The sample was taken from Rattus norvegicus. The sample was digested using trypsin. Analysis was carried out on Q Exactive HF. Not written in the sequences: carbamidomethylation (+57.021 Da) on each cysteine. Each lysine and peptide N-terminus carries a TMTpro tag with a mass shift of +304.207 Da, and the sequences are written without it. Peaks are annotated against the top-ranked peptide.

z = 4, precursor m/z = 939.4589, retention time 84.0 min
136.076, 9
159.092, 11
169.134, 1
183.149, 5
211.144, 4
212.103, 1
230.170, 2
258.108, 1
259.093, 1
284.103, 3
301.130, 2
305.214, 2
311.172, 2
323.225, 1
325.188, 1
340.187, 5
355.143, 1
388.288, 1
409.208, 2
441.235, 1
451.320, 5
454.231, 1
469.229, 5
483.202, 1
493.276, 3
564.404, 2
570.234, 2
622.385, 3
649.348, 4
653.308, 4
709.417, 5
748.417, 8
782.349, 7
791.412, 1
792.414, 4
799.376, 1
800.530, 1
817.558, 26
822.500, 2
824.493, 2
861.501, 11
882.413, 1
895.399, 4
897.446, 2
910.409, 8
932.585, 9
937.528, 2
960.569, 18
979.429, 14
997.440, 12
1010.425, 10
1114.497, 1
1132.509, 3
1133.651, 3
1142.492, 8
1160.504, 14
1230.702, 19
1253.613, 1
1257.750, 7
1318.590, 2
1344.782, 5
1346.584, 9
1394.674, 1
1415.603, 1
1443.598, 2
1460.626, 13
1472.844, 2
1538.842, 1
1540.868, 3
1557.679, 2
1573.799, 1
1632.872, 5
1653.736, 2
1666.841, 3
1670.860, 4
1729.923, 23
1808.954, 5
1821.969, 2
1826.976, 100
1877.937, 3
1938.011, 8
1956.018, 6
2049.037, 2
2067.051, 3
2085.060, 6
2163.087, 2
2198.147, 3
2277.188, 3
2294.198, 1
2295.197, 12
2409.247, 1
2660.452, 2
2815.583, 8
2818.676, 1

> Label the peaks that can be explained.
1826.976  y13
817.558  y4
1729.923  y12
1160.504  b7
979.429  b6-H2O
1460.626  b9
997.440  b6
2295.197  y17
159.092  Imm-W
1346.584  b8
932.585  y5
136.076  Imm-Y
910.409  b5
1938.011  y14-H2O
1142.492  b7-H2O
1257.750  y8
782.349  b4
2085.060  y15
1956.018  y14
1632.872  y11
183.149  int. PL-CO
451.320  y1
1344.782  y9
340.187  int. PLE
469.229  int. PLEE
1808.954  y13-H2O
653.308  b3
211.144  int. PL
2067.051  y15-H2O
1132.509  a7
493.276  b2
2277.188  y17-H2O
2198.147  y16
1472.844  y10
1318.590  a8
301.130  int. WN
570.234  int. PPCQS
1653.736  b11-NH3
1443.598  b9-NH3
1557.679  b10
305.214  intact tag
483.202  int. PPCQ
454.231  int. NPLE
259.093  int. EE
2409.247  y18
325.188  int. NPL
212.103  int. NP
882.413  a5
800.530  y4-NH3
258.108  int. EQ
355.143  int. PPC

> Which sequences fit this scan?
GMCEQSYWNPLEEPPCQSPLDDPLRK - high

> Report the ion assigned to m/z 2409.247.
The peak at m/z 2409.247 comes from y18, that is, the last 18 residues (NPLEEPPCQSPLDDPLRK), charge 1+.

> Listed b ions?
b2, b3, b4, b5, b6, b7, b8, b9 and b10.

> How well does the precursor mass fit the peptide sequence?
Referenced to the computed m/z of 939.4594, the error is -0.6 ppm.